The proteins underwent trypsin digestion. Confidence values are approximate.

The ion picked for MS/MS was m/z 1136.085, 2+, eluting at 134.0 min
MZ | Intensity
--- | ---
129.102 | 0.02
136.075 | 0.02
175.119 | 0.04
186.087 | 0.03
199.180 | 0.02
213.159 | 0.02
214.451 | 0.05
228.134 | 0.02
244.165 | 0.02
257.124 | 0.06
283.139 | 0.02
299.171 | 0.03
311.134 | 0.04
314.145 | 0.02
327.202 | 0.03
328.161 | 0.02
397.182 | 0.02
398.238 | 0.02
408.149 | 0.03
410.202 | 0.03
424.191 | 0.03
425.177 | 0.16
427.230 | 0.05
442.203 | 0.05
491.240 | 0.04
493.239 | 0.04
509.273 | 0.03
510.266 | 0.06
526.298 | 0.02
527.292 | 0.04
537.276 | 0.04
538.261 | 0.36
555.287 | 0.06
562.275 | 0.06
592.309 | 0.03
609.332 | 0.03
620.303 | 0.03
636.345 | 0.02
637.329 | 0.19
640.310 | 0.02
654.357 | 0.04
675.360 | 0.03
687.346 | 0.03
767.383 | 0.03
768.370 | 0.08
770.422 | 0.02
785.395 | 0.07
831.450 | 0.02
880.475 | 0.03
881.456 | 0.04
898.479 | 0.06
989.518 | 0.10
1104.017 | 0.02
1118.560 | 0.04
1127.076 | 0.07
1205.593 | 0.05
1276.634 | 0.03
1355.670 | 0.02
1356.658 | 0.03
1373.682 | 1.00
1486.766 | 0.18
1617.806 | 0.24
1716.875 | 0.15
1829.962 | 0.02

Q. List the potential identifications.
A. QGAANIVMLPASDGTGIIAGGAMR, 0.99

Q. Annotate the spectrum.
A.
ion	m/z
y1+	175.119
y5+	491.240
y6+	562.275
y7+	675.360
y12+	1118.560
y13+	1205.593
y14+	1276.634
y15+	1373.682
y15++	687.346
y16+	1486.766
y17+	1617.806
y18+	1716.875
y19+	1829.962
b2+	186.087
b3+	257.124
b4+	328.161
b5+	442.203
b6+	555.287
b7+	654.357
b8+	785.395
b9+	898.479
y15-H2O+	1355.670
y15-NH3+	1356.658
b4-NH3+	311.134
b5-H2O+	424.191
b5-NH3+	425.177
b6-H2O+	537.276
b6-NH3+	538.261
b7-H2O+	636.345
b7-NH3+	637.329
b8-H2O+	767.383
b8-NH3+	768.370
b9-H2O+	880.475
b9-NH3+	881.456
a6+	527.292
p-H2O++	1127.076
int IV	213.159
int NI	228.134
int ANI	299.171
int GAAN	314.145
int NIV	327.202
int ANIV	398.238